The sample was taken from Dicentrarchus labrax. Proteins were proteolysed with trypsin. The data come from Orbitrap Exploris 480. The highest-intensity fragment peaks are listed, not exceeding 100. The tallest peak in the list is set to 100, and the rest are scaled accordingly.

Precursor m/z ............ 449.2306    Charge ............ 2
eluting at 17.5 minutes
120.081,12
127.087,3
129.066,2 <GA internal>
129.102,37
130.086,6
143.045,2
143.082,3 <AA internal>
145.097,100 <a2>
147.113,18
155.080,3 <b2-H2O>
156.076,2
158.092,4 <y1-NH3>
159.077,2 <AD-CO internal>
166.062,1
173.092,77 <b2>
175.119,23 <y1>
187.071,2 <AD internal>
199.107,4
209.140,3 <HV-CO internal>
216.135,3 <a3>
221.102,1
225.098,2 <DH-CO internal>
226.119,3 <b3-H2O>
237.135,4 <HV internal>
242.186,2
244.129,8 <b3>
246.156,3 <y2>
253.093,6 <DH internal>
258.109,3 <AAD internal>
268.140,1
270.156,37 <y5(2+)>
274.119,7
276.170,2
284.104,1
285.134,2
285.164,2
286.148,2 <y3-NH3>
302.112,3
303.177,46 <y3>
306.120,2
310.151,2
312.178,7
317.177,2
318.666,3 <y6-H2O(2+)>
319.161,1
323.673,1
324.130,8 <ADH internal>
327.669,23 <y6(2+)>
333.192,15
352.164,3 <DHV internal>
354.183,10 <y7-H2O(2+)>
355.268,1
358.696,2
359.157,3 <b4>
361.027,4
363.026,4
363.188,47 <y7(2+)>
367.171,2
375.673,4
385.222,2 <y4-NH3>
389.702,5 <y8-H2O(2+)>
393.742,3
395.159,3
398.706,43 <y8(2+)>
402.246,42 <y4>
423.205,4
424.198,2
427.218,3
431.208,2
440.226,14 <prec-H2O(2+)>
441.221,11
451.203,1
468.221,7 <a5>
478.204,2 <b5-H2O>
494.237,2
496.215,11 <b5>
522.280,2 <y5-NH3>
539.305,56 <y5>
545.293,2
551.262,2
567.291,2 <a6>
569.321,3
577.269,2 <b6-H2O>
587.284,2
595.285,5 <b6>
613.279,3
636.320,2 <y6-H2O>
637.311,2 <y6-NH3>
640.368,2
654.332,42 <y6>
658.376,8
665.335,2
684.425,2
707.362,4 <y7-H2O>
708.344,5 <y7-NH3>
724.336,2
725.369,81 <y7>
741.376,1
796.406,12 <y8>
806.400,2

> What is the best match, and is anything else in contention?
TAADHVGAR
How sure: 0.99

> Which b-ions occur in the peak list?
b2, b3, b4, b5 and b6.